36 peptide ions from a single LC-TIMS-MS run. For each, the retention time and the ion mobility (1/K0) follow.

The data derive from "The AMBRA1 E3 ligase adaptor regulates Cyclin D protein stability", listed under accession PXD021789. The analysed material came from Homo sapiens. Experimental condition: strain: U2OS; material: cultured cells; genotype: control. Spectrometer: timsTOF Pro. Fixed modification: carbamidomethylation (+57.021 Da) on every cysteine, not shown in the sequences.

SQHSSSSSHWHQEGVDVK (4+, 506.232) RT 4.9 min; 1/K0 = 0.859
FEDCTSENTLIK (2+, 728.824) RT 14.1 min; 1/K0 = 1.005
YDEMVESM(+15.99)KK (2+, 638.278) RT 4.4 min; 1/K0 = 0.948
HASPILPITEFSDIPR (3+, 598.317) RT 26.7 min; 1/K0 = 0.926
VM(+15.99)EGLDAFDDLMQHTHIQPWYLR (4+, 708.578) RT 33.1 min; 1/K0 = 0.920
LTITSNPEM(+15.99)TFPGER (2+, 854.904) RT 18.6 min; 1/K0 = 1.059
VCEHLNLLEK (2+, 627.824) RT 14.3 min; 1/K0 = 0.967
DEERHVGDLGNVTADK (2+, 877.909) RT 9.7 min; 1/K0 = 1.093
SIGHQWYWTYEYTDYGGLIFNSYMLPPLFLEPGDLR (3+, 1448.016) RT 43.7 min; 1/K0 = 1.238
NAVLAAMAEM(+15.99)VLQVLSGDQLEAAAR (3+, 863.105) RT 46.9 min; 1/K0 = 1.113
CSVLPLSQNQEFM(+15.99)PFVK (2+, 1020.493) RT 26.6 min; 1/K0 = 1.193
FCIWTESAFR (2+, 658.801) RT 25.0 min; 1/K0 = 0.951
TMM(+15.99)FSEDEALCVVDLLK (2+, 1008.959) RT 34.7 min; 1/K0 = 1.195
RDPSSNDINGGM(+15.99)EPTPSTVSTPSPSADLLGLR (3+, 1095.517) RT 23.1 min; 1/K0 = 1.080
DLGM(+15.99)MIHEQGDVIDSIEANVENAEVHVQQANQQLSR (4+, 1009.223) RT 36.8 min; 1/K0 = 1.171
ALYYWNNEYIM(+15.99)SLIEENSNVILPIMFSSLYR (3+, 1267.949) RT 46.9 min; 1/K0 = 1.188
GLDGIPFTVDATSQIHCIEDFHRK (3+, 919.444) RT 25.9 min; 1/K0 = 1.128
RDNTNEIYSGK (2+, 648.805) RT 3.2 min; 1/K0 = 0.949
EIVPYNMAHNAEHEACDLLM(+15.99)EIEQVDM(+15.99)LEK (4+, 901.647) RT 37.3 min; 1/K0 = 1.081
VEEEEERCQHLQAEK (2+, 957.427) RT 4.9 min; 1/K0 = 1.138
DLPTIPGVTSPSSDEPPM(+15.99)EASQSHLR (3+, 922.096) RT 22.0 min; 1/K0 = 1.003
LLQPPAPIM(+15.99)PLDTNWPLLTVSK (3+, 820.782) RT 35.8 min; 1/K0 = 0.986
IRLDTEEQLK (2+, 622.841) RT 11.9 min; 1/K0 = 0.961
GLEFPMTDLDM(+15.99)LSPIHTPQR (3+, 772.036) RT 30.0 min; 1/K0 = 1.021
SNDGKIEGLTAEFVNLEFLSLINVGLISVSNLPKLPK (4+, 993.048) RT 47.0 min; 1/K0 = 1.230
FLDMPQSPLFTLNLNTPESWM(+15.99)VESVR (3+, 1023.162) RT 38.2 min; 1/K0 = 1.078
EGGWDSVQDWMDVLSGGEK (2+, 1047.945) RT 35.8 min; 1/K0 = 1.194
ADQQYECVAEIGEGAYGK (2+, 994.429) RT 18.8 min; 1/K0 = 1.150
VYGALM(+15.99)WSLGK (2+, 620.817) RT 22.5 min; 1/K0 = 0.940
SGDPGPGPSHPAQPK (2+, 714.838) RT 3.3 min; 1/K0 = 0.974
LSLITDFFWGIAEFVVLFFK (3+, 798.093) RT 47.6 min; 1/K0 = 1.033
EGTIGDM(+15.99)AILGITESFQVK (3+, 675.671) RT 30.8 min; 1/K0 = 0.967
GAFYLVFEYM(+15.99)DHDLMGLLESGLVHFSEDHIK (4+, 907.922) RT 46.8 min; 1/K0 = 1.093
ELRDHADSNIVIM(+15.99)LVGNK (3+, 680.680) RT 20.9 min; 1/K0 = 0.891
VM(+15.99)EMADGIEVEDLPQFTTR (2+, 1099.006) RT 25.2 min; 1/K0 = 1.234
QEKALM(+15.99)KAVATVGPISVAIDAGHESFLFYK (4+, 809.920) RT 45.6 min; 1/K0 = 0.979